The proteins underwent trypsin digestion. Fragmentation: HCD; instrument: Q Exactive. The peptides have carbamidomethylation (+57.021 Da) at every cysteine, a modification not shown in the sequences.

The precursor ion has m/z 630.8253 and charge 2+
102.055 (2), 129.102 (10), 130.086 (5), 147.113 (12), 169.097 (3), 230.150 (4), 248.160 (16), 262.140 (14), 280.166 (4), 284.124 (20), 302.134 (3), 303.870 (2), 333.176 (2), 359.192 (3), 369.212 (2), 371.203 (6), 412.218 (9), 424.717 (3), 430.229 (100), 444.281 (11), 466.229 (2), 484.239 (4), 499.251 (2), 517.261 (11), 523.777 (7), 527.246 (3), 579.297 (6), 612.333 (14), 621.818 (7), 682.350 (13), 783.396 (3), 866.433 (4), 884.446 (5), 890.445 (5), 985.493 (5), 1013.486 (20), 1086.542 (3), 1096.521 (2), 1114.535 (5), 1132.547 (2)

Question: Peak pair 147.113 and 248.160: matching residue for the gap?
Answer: Spacing 101.047 -> threonine (T), residue mass 101.048.

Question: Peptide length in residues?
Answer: 11 residues long.

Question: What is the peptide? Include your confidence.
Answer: VDRPVDTTETK [almost certain]

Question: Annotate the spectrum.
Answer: 102.055 -> E immonium | 129.102 -> y1-H2O | 130.086 -> y1-NH3 | 147.113 -> y1 | 230.150 -> y2-H2O | 248.160 -> y2 | 359.192 -> y3-H2O | 371.203 -> b3 | 523.777 -> y9 2+ | 579.297 -> y5 | 621.818 -> precursor-H2O 2+ | 682.350 -> b6 | 783.396 -> b7 | 866.433 -> b8-H2O | 884.446 -> b8 | 890.445 -> y8 | 985.493 -> a9 | 1013.486 -> b9 | 1086.542 -> a10 | 1096.521 -> b10-H2O | 1114.535 -> b10

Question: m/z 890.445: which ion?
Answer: At m/z 890.445 the ion is y8, which denotes the last 8 residues (PVDTTETK), charge 1+.

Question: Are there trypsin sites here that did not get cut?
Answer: None were missed.

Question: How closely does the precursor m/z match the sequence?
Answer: Referenced to the computed m/z of 630.8251, the error is +0.2 ppm.